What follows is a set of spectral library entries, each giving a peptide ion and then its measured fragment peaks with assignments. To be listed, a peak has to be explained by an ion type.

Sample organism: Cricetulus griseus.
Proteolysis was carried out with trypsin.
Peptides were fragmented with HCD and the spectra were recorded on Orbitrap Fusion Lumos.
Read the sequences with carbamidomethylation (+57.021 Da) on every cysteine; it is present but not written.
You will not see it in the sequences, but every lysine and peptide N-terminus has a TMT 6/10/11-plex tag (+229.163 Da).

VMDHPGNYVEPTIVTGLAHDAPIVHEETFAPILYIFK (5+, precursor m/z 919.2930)
120.081	9	immonium F
136.076	16	immonium Y
183.149	24	internal-PI-CO
211.144	22	internal-PI
230.170	29	intact tag
267.109	9	internal-HE
269.125	14	internal-PGN
312.192	6	internal-PTI
324.229	15	internal-PIL
329.239	7	b1
356.687	11	b4(2+)
376.277	48	y1
432.188	10	internal-PGNY
433.723	11	b6(2+)
487.292	8	internal-PILY
490.746	37	b7(2+)
523.345	100	y2
572.277	50	b8(2+)
575.307	71	b3
621.811	31	b9(2+)
636.429	60	y3
660.299	7	internal-PGNYVE
684.370	21	a4
686.333	69	b10(2+)
712.365	98	b4
776.378	24	b12-H2O(2+)
785.383	17	b12(2+)
792.733	6	b20(3+)
799.492	72	y4
809.411	7	b5
816.413	11	b21(3+)
832.920	12	b13-H2O(2+)
841.925	14	b13(2+)
891.462	13	b14(2+)
912.576	41	y5
932.982	9	b15-H2O(2+)
970.491	8	b16(2+)
1025.660	9	y6
1122.713	66	y7
1193.750	13	y8
1242.616	10	b9
1371.658	23	b10
Estimated probability: 0.99

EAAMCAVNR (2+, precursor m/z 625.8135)
133.043	10	immonium C(cam)
158.092	9	y1-NH3
175.119	47	y1
230.170	100	intact tag
272.135	19	y2-NH3
289.162	9	y2
331.144	4	internal-CAV
331.219	21	a1
359.213	27	b1
363.116	8	internal-AMC
388.231	4	y3
402.256	9	a2
430.250	20	b2
434.153	8	internal-AAMC
459.268	8	y4
473.291	6	a3
501.288	45	b3
604.334	4	a4
616.809	7	p-H2O(2+)
617.301	15	p-NH3(2+)
619.298	11	y5
632.328	45	b4
733.310	4	y6-NH3
750.339	12	y6
764.365	14	a5
792.359	51	b5
821.376	18	y7
835.400	11	a6
863.396	55	b6
892.414	55	y8
962.463	13	b7
Estimated probability: 0.99

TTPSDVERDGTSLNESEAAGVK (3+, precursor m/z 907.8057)
230.171	100	intact tag
303.223	8	a1
331.218	19	b1
376.277	55	y1
432.266	17	b2
475.342	12	y2
532.367	19	y3
603.404	26	y4
615.812	15	b9(2+)
674.441	11	y5
731.379	33	b5
881.961	14	y15(2+)
901.801	21	p-H2O(3+)
996.014	19	y17(2+)
1024.484	13	b17(2+)
1133.607	10	y9
1145.578	11	y20(2+)
1213.591	10	b9-NH3
Estimated probability: 0.99

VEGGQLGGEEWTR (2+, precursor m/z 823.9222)
158.092	6	y1-NH3
159.092	19	immonium W
175.119	28	y1
230.170	100	intact tag
259.140	10	y2-NH3
276.167	7	y2
301.244	24	a1
329.239	26	b1
372.153	4	internal-EGGQ
373.136	4	internal-GGEE
430.287	4	a2
445.220	5	y3-NH3
458.281	17	b2
462.246	19	y3
515.304	5	b3
572.324	8	b4
591.289	15	y4
672.388	13	a5
700.383	37	b5
777.354	4	y6
785.475	4	a6
813.468	16	b6
814.915	4	p-H2O(2+)
834.375	16	y7
870.489	9	b7
927.511	11	b8
947.459	9	y8
1028.557	6	a9
1056.553	19	b9
1132.539	6	y10
1157.601	6	a10
1185.594	17	b10
1189.560	30	y11
1300.594	4	y12-H2O
1318.603	33	y12
Estimated probability: 0.99

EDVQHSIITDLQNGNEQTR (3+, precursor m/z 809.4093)
173.128	3	internal-SI-CO
175.119	10	y1
201.123	3	internal-SI
207.088	5	internal-HS-H2O
225.098	7	internal-HS
230.170	9	intact tag
276.167	3	y2
330.166	3	internal-ITD
404.225	5	y3
410.711	3	b5-H2O(2+)
411.203	3	b5-NH3(2+)
419.716	40	b5(2+)
454.227	77	b6-H2O(2+)
463.232	65	b6(2+)
474.240	32	b2
510.769	17	b7-H2O(2+)
519.775	9	b7(2+)
545.313	3	a3
573.308	29	b3
576.317	5	b8(2+)
673.372	13	a4
675.349	3	b10-H2O(2+)
684.354	5	b10(2+)
701.367	100	b4
704.333	13	y6
801.349	5	y7-NH3
818.376	19	y7
838.426	8	b5
907.447	3	b6-H2O
925.458	5	b6
928.423	3	y8-H2O
929.409	7	y8-NH3
946.435	15	y8
1020.533	2	b7-H2O
1042.493	3	y9-NH3
1059.519	34	y9
1157.521	4	y10-NH3
1174.545	19	y10
1257.584	3	y11-H2O
1258.567	6	y11-NH3
1275.594	34	y11
1371.657	4	y12-NH3
1388.678	25	y12
1501.763	9	y13
1588.794	9	y14
Estimated probability: 0.99